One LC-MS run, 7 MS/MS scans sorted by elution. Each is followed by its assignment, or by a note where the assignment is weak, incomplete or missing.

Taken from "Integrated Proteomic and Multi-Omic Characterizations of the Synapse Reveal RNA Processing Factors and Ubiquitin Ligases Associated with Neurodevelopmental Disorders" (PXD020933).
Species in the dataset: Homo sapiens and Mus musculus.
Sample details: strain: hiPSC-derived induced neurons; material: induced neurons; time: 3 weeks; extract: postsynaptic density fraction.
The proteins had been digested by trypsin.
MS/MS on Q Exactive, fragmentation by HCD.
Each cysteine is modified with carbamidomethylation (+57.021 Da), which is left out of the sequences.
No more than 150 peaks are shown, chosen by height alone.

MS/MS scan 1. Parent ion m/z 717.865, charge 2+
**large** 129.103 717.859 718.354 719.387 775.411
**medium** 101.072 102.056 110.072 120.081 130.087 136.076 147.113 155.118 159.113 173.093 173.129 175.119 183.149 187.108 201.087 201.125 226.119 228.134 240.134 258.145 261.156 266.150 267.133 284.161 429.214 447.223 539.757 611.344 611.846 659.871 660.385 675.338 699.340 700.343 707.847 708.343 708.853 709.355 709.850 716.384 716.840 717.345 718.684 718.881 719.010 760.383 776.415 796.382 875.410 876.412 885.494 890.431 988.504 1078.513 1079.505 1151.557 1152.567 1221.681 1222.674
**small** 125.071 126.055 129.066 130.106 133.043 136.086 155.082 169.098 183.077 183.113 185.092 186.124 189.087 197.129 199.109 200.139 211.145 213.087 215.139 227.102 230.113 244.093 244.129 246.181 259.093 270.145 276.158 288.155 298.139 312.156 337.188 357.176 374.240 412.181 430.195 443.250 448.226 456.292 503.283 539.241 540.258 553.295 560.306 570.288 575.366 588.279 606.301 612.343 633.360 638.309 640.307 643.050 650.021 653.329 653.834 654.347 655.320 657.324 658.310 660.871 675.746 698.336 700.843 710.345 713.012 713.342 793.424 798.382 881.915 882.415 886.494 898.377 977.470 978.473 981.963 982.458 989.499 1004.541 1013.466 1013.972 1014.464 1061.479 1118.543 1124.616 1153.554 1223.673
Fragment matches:
* 101.07 = Q immonium
* 102.06 = E immonium
* 129.10 = y_1-H2O
* 130.09 = y_1-NH3
* 130.11 = y_1-H2O isotope
* 136.08 = Y immonium
* 147.11 = y_1
* 244.13 = y_2-NH3
* 261.16 = y_2
* 266.15 = b_2-H2O
* 267.13 = b_2-NH3
* 284.16 = b_2
* 357.18 = int. IDQ
* 374.24 = y_3
* 429.21 = b_3-H2O
* 430.20 = b_3-NH3
* 447.22 = b_3
* 448.23 = b_3 isotope
* 503.28 = y_4
* 560.31 = b_4
* 657.32 = b_5-H2O
* 658.31 = b_5-NH3
* 675.34 = b_5
* 708.85 = precursor-H2O^2+
* 709.36 = precursor-H2O^2+ isotope
* 709.85 = precursor-H2O^2+ 2nd isotope
* 710.35 = precursor-H2O^2+ 3rd isotope
* 717.86 = precursor^2+
* 760.38 = y_6
* 875.41 = y_7
* 876.41 = y_7 isotope
* 988.50 = y_8
* 989.50 = y_8 isotope
* 1061.48 = b_8
* 1151.56 = y_9
* 1152.57 = y_9 isotope
Candidates, best first:
- [+26.0157]-EKYIDQEELNK (0.90)
Mods: an acetaldehyde adduct on the N-terminus

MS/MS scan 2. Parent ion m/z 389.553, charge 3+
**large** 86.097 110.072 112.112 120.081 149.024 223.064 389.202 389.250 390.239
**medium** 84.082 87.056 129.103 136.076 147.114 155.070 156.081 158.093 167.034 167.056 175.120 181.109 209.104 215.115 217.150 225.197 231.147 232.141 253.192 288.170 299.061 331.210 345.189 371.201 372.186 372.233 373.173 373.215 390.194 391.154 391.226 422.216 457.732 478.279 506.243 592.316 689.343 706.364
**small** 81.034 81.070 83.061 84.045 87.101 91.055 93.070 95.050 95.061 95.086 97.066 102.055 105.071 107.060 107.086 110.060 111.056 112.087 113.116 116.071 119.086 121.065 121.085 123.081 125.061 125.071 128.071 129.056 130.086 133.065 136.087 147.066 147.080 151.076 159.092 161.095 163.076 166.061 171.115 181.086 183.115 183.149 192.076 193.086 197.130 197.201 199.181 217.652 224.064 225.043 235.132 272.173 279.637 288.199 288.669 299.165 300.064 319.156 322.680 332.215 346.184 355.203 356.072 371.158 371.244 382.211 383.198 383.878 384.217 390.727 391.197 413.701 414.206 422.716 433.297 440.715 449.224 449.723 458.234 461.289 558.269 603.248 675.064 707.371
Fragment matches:
* 86.10 = L/I immonium
* 87.06 = N immonium
* 87.10 = L/I immonium isotope
* 110.07 = H immonium
* 112.09 = R-NH3 immonium
* 112.11 = a_1
* 113.12 = a_1 isotope
* 120.08 = F immonium
* 121.09 = F immonium isotope
* 158.09 = y_1-NH3
* 175.12 = y_1
* 181.11 = int. AH-CO
* 209.10 = int. AH
* 215.12 = y_2-NH3
* 225.20 = a_2
* 231.15 = b_4^2+
* 232.14 = y_2
* 253.19 = b_2
* 288.17 = b_5^2+
* 288.67 = b_5^2+ isotope
* 331.21 = y_3
* 332.22 = y_3 isotope
* 345.19 = b_6^2+
* 383.88 = precursor-NH3^3+
* 413.70 = y_7-NH3^2+
* 414.21 = y_7-NH3^2+ isotope
* 422.22 = y_7^2+
* 422.72 = y_7^2+ isotope
* 449.22 = y_8-NH3^2+
* 449.72 = y_8-NH3^2+ isotope
* 457.73 = y_8^2+
* 458.23 = y_8^2+ isotope
* 461.29 = b_4
* 478.28 = y_4
* 592.32 = y_5
* 689.34 = y_6-NH3
* 706.36 = y_6
* 707.37 = y_6 isotope
Candidates, best first:
- [+26.0157]-ILAHNNFVGR (0.85)
Mods: an acetaldehyde adduct on the N-terminus

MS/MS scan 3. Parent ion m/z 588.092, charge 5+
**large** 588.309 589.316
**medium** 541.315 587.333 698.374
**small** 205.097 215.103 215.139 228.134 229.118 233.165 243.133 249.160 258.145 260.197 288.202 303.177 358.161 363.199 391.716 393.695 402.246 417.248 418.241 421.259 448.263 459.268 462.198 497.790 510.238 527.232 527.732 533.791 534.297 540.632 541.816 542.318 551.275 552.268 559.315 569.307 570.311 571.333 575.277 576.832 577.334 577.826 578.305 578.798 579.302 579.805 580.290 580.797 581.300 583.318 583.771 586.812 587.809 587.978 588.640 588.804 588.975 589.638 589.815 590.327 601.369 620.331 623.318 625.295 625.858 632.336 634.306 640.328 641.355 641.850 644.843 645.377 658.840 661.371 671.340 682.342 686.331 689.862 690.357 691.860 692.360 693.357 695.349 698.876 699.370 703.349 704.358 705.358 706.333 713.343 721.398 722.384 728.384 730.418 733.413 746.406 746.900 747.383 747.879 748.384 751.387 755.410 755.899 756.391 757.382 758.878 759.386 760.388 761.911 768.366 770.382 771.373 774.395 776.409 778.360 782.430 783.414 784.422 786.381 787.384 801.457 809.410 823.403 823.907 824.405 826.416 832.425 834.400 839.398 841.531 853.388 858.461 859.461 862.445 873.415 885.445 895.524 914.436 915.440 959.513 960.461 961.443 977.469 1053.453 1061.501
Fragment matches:
* 258.15 = int. ASV
* 363.20 = b_3
* 391.72 = y_6^2+
* 418.24 = y_3
* 448.26 = y_7^2+
* 497.79 = y_8^2+
* 527.23 = b_9^2+
* 527.73 = b_9^2+ isotope
* 541.32 = y_9^2+
* 541.82 = y_9^2+ isotope
* 542.32 = y_9^2+ 2nd isotope
* 576.83 = y_10^2+
* 577.33 = y_10^2+ isotope
* 583.77 = b_10^2+
* 625.30 = b_11-H2O^2+
* 632.34 = y_11-H2O^2+
* 634.31 = b_11^2+
* 641.36 = y_11^2+
* 645.38 = y_5
* 671.34 = y_17^3+
* 689.86 = y_12-NH3^2+
* 698.37 = y_12^2+
* 698.88 = y_12^2+ isotope
* 706.33 = b_6
* 746.41 = y_13-NH3^2+
* 782.43 = y_6
* 826.42 = y_14-NH3^2+
* 853.39 = b_7
* 885.45 = y_15^2+
* 895.52 = y_7
* 1053.45 = b_9
Candidates, best first:
- FSKVEDM[+15.9949]AELTCLNEASVLHNLKDR isolated at M+1 (0.98)
Mods: oxidation on M7

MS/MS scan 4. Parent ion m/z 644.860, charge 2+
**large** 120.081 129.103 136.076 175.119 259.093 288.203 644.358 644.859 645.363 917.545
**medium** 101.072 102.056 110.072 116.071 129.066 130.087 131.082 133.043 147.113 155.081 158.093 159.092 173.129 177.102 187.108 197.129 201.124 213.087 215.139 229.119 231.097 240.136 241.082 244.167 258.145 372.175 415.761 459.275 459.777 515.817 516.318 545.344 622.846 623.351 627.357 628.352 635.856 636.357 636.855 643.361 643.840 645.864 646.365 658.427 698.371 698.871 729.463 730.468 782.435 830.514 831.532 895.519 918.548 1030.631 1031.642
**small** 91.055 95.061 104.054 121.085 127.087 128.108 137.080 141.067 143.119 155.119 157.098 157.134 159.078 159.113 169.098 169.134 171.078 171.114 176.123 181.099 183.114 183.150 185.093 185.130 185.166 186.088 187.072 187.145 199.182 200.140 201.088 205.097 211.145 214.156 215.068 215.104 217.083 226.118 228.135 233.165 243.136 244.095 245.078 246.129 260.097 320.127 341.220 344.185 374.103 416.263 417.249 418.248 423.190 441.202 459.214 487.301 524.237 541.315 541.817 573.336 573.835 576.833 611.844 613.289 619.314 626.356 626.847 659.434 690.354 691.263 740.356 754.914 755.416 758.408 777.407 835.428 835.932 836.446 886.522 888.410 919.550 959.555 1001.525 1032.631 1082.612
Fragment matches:
* 102.06 = E immonium
* 116.07 = a_1
* 157.13 = int. AL-CO
* 158.09 = y_1-NH3
* 173.13 = int. IS-CO
* 175.12 = y_1
* 176.12 = y_1 isotope
* 183.11 = int. IS-H2O
* 185.13 = int. AL
* 201.12 = int. IS
* 215.14 = int. EI-CO
* 229.12 = int. DI
* 231.10 = a_2
* 240.14 = int. KE-H2O
* 241.08 = b_2-H2O
* 243.14 = int. EI
* 258.15 = int. KE
* 259.09 = b_2
* 260.10 = b_2 isotope
* 288.20 = y_2
* 344.19 = a_3
* 372.18 = b_3
* 415.76 = y_7^2+
* 416.26 = y_7^2+ isotope
* 417.25 = y_3
* 441.20 = b_4-H2O
* 459.21 = b_4
* 459.28 = y_8^2+
* 459.78 = y_8^2+ isotope
* 515.82 = y_9^2+
* 516.32 = y_9^2+ isotope
* 545.34 = y_4
* 573.34 = y_10^2+
* 573.84 = y_10^2+ isotope
* 613.29 = b_6-H2O
* 635.86 = precursor-H2O^2+
* 636.36 = precursor-H2O^2+ isotope
* 636.86 = precursor-H2O^2+ 2nd isotope
* 644.86 = precursor^2+
* 645.36 = precursor^2+ isotope
* 645.86 = precursor^2+ 2nd isotope
* 646.37 = precursor^2+ 3rd isotope
* 658.43 = y_5
* 659.43 = y_5 isotope
* 729.46 = y_6
* 730.47 = y_6 isotope
* 830.51 = y_7
* 917.55 = y_8
* 918.55 = y_8 isotope
* 919.55 = y_8 2nd isotope
* 1001.53 = b_9
* 1030.63 = y_9
* 1031.64 = y_9 isotope
Candidates, best first:
- [+42.0106]-TDISTALKEIR (0.90)
Mods: acetylation on the N-terminus

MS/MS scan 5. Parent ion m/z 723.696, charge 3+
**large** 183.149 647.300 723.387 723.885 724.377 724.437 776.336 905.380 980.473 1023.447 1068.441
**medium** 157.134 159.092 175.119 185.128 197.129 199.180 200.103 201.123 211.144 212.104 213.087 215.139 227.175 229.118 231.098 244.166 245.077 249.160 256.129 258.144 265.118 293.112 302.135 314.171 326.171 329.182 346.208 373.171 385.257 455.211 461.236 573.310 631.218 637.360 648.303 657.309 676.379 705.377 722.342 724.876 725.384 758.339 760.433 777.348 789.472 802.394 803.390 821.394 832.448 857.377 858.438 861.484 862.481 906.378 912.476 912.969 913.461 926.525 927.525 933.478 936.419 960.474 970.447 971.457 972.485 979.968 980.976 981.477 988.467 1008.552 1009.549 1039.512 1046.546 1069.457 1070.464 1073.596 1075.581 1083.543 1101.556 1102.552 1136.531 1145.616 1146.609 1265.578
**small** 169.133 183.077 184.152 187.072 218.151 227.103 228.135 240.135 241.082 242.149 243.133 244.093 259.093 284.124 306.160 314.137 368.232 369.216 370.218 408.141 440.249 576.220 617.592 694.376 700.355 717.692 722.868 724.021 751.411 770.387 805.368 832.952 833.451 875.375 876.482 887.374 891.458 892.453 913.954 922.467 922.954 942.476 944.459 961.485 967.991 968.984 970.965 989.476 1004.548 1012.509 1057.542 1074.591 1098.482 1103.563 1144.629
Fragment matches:
* 175.12 = y_1
* 183.15 = a_2
* 184.15 = a_2 isotope
* 211.14 = b_2
* 326.17 = b_3
* 368.23 = y_3-NH3
* 385.26 = y_3
* 408.14 = int. DEY
* 455.21 = b_4
* 573.31 = y_9^2+
* 637.36 = y_10^2+
* 717.69 = precursor-H2O^3+
* 760.43 = y_6
* 861.48 = y_7
* 862.48 = y_7 isotope
* 922.47 = y_14^2+
* 970.97 = y_15-H2O^2+
* 979.97 = y_15^2+
* 980.47 = y_15^2+ isotope
* 980.98 = y_15^2+ 2nd isotope
* 981.48 = y_15^2+ 3rd isotope
* 1008.55 = y_8
* 1009.55 = y_8 isotope
* 1145.62 = y_9
Candidates, best first:
- [+26.0157]-ALDEYYDKHFTEFVPLR (0.85)
Mods: an acetaldehyde adduct on the N-terminus

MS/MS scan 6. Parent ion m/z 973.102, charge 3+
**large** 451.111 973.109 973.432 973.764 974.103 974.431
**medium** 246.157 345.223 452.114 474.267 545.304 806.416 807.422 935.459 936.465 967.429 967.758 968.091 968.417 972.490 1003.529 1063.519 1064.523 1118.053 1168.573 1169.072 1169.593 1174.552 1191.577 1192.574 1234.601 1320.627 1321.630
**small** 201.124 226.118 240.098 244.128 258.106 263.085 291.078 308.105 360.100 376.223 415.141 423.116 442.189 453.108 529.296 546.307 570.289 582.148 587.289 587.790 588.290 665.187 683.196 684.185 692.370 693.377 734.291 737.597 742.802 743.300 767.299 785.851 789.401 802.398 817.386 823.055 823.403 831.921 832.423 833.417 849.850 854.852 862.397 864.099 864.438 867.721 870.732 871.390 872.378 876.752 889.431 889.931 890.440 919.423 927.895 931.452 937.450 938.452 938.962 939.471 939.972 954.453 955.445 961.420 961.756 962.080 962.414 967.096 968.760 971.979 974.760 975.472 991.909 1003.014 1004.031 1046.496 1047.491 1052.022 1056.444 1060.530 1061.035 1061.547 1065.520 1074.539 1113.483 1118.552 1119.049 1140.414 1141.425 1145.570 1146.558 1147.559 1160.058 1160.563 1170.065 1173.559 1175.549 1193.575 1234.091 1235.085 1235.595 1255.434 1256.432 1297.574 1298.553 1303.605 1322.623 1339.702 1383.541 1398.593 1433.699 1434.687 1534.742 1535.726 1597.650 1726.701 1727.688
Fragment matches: none
Candidates, best first: unknown

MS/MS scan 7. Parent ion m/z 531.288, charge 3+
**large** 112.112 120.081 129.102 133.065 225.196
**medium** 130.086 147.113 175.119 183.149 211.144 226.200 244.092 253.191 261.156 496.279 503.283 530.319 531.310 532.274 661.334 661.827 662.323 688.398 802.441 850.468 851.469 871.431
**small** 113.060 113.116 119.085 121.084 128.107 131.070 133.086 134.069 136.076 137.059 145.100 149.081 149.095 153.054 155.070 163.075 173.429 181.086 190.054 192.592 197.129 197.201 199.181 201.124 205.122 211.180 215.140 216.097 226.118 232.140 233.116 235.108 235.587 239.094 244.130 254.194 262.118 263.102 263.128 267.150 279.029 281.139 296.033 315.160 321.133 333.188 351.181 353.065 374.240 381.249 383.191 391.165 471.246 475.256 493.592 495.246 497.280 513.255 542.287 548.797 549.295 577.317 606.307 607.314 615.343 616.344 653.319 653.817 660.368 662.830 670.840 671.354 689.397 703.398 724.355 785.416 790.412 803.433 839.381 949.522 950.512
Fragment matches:
* 112.11 = a_1
* 113.12 = a_1 isotope
* 120.08 = F immonium
* 121.08 = F immonium isotope
* 129.10 = y_1-H2O
* 130.09 = y_1-NH3
* 147.11 = y_1
* 216.10 = int. QD-CO
* 225.20 = a_2
* 226.20 = a_2 isotope
* 235.11 = int. DF-CO
* 244.09 = int. QD
* 244.13 = y_2-NH3
* 253.19 = b_2
* 254.19 = b_2 isotope
* 261.16 = y_2
* 262.12 = int. FN
* 263.10 = int. DF
* 374.24 = y_3
* 381.25 = b_3
* 475.26 = y_8^2+
* 496.28 = b_4
* 497.28 = b_4 isotope
* 503.28 = y_4
* 548.80 = y_9^2+
* 549.30 = y_9^2+ isotope
* 606.31 = y_10^2+
* 661.33 = y_11-H2O^2+
* 661.83 = y_11-NH3^2+
* 662.32 = y_11-NH3^2+ isotope
* 662.83 = y_11-NH3^2+ 2nd isotope
* 688.40 = y_6
* 689.40 = y_6 isotope
* 785.42 = y_7-NH3
* 790.41 = b_6
* 802.44 = y_7
Candidates, best first:
- [+26.0157]-LLQDFFNGKELNK (0.90)
Mods: an acetaldehyde adduct on the N-terminus